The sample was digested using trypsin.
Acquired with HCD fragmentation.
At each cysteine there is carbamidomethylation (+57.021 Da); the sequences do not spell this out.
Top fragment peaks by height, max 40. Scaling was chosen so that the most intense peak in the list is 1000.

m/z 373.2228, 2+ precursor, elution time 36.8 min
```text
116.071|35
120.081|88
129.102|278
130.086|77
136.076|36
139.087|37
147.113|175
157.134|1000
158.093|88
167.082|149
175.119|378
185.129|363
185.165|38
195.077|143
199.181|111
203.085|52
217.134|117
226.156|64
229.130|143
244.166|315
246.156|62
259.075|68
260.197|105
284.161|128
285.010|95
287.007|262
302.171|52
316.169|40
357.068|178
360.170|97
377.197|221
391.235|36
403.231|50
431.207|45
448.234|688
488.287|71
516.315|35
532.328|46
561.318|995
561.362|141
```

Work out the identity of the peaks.
157.134: a2 | 158.093: y1-NH3 | 175.119: y1 | 185.129: b2 | 203.085: AM internal | 229.130: y2-NH3 | 246.156: y2 | 316.169: LAM internal | 360.170: y3-NH3 | 377.197: y3 | 431.207: y4-NH3 | 448.234: y4 | 561.318: y5

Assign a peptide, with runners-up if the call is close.
ALLAMAR (0.98)

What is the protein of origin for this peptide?
AT-rich interactive domain-containing protein 1B (ARID1B, Q8NFD5, Homo sapiens), residues 2271 to 2277.

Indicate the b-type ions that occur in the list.
b2.

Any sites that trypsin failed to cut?
No, none.

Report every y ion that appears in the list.
y1, y2, y3, y4 and y5.